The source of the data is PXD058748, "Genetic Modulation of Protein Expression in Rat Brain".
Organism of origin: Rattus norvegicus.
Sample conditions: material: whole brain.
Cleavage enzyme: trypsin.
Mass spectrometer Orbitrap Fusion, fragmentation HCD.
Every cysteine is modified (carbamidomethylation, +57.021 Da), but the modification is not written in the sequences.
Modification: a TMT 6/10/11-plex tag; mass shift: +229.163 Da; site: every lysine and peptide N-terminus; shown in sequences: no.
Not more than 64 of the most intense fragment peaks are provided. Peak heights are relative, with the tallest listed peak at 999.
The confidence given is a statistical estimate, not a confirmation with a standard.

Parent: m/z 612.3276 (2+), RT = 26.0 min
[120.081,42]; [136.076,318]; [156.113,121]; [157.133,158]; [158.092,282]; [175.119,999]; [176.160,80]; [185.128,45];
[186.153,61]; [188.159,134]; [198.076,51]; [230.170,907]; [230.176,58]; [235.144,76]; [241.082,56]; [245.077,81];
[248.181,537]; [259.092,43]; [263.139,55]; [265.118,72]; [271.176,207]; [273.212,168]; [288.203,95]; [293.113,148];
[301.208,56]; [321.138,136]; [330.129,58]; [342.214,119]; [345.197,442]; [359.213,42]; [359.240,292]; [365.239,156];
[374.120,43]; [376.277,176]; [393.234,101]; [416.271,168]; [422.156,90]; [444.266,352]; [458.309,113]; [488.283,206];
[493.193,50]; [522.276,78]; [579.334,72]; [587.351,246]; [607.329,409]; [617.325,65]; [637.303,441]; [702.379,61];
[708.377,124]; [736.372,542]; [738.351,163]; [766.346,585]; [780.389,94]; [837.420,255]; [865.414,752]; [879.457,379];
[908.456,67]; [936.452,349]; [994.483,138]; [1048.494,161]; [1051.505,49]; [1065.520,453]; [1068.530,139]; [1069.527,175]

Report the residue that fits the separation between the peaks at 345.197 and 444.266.
Between the peaks lies a gap of 99.069, matching valine (V), for which the residue mass is 99.068.

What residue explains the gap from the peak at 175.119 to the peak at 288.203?
The gap amounts to 113.084; the matching residue is leucine or isoleucine (L/I) at residue mass 113.084.

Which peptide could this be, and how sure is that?
1. DVYEEAIR - very high

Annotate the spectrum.
ion	m/z
imm. Y	136.076
int. AI-CO	157.133
y1-NH3	158.092
y1	175.119
int. AI	185.128
tag ion	230.170
int. VY-CO	235.144
int. EE-H2O	241.082
int. EE	259.092
int. VY	263.139
int. YE-CO	265.118
y2-NH3	271.176
y2	288.203
int. YE	293.113
int. EEA	330.129
y3-NH3	342.214
b1	345.197
y3	359.240
a2	416.271
int. YEE	422.156
b2	444.266
y4	488.283
int. YEEA	493.193
a3	579.334
b3	607.329
y5	617.325
a4	708.377
b4	736.372
y6	780.389
a5	837.420
b5	865.414
y7	879.457
a6	908.456
b6	936.452

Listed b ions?
b1, b2, b3, b4, b5 and b6.

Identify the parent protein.
Pre-mRNA-splicing factor SYF1 (Xab2, Q99PK0), residues 277 to 284.